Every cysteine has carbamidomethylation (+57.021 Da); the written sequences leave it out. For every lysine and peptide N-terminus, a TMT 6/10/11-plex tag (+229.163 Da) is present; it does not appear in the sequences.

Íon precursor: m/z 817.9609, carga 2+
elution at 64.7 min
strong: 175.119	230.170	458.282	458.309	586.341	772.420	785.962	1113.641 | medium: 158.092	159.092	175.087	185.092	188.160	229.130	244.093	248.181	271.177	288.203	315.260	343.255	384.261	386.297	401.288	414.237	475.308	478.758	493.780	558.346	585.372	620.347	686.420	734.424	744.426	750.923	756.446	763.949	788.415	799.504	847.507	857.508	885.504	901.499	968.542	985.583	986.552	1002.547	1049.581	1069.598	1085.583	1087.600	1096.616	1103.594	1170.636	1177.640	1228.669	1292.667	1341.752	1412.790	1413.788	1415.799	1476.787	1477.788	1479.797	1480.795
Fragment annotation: 175.119 (y1+), 288.203 (y2+), 401.288 (y3+), 1049.581 (y8+), 1177.640 (y9+), 1292.667 (y10+), 343.255 (b1+), 458.282 (b2+), 586.341 (b3+), 772.420 (b4+), 885.504 (b5+), 986.552 (b6+), 1087.600 (b7+), 158.092 (y1-NH3+), 271.177 (y2-NH3+), 384.261 (y3-NH3+), 585.372 (y5-CH4SO+), 686.420 (y6-CH4SO+), 799.504 (y7-CH4SO+), 985.583 (y8-CH4SO+), 1113.641 (y9-CH4SO+), 1228.669 (y10-CH4SO+), 968.542 (b6-H2O+), 1069.598 (b7-H2O+), 1170.636 (b8-CH4SO+), 315.260 (a1+), 558.346 (a3+), 744.426 (a4+), 857.508 (a5+), 785.962 (precursor-CH4SO++), 244.093 (internal-DQ), 159.092 (Imm-W), 230.170 (intact tag)
Sequences that fit:
1. LDQWLTTM[+15.9949]LLR 85%
2. LDQW[+15.9949]LTTMLLR 15%
These differ only in where the modification sits.
Modifications: oxidation on M8 | Chemical formula: C71[13C]4H124N17[15N]O20S | Calculated mass: 1633.9065 Da | Error: +0.5 ppm | Share of listed intensity explained: 70% | Bonds covered: 10 of 10

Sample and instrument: Sample species: Rattus norvegicus. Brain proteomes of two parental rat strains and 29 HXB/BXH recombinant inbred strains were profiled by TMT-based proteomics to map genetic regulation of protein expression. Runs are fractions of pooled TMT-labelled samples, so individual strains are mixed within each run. Sample conditions: material: whole brain. Enzymatic digestion was performed using trypsin. MS/MS on Orbitrap Fusion, fragmentation by HCD.